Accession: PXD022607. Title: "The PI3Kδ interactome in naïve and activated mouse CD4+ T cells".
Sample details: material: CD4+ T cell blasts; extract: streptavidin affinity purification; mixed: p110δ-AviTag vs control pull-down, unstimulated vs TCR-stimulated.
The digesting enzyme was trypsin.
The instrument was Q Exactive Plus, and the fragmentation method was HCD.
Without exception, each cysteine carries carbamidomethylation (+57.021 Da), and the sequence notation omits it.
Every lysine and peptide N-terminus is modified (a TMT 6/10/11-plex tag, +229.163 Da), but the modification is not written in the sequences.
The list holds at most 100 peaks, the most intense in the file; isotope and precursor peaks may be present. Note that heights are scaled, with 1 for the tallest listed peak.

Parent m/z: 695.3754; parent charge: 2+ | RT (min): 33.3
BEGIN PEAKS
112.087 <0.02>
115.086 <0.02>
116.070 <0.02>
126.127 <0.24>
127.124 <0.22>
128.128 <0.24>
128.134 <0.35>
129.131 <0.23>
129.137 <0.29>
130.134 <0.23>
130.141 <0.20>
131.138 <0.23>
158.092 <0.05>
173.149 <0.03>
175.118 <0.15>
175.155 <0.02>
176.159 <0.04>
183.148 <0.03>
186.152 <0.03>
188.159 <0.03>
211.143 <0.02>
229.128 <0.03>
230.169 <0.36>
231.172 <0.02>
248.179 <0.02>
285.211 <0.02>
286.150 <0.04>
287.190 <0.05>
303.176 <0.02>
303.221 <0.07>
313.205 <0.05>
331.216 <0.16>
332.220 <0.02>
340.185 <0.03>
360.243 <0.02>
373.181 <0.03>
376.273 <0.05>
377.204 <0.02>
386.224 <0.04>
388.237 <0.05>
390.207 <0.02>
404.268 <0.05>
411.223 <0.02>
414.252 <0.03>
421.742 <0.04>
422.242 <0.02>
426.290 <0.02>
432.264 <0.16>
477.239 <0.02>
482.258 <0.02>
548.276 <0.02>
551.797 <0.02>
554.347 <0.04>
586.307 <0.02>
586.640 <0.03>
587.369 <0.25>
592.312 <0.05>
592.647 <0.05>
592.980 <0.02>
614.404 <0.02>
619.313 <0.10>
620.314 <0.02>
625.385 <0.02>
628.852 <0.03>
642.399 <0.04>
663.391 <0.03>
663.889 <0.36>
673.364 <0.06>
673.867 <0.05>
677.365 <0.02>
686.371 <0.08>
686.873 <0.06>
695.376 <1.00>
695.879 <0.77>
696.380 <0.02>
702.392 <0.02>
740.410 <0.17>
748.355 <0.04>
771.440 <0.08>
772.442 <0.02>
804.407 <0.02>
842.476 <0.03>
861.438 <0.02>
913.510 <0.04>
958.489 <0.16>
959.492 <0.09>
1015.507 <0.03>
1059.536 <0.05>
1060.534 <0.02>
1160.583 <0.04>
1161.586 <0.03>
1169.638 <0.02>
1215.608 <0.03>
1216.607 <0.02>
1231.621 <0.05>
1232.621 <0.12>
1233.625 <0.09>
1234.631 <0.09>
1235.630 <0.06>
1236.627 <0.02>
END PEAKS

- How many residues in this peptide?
  12 residues in total.

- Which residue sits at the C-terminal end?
  Arginine (R).

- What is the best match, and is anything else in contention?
  TTPIEAASSGAR
Estimated probability: 99%

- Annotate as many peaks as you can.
  112.087 (Imm-R-NH3); 126.127 (tag reporter); 127.124 (tag reporter); 128.128 (tag reporter); 128.134 (tag reporter); 129.131 (tag reporter); 129.137 (tag reporter); 130.134 (tag reporter); 130.141 (tag reporter); 131.138 (tag reporter); 158.092 (y1-NH3+); 175.118 (y1+); 229.128 (y2-NH3+); 230.169 (whole tag); 231.172 (whole tag 13C); 286.150 (y3-NH3+); 303.176 (y3+); 303.221 (a1+); 331.216 (b1+); 332.220 (b1+ 13C); 340.185 (int. PIE); 373.181 (y4-NH3+); 390.207 (y4+); 404.268 (a2+); 411.223 (int. PIEA); 414.252 (b2-H2O+); 432.264 (b2+); 477.239 (y5+); 482.258 (int. PIEAA); 548.276 (y6+); 614.404 (a4+); 619.313 (y7+); 620.314 (y7+ 13C); 642.399 (b4+); 686.371 (precursor-H2O++); 686.873 (precursor-H2O++ 13C); 695.376 (precursor++); 695.879 (precursor++ 13C); 696.380 (precursor++ 13C2); 748.355 (y8+); 771.440 (b5+); 772.442 (b5+ 13C); 842.476 (b6+); 861.438 (y9+); 913.510 (b7+); 958.489 (y10+); 959.492 (y10+ 13C); 1059.536 (y11+); 1060.534 (y11+ 13C)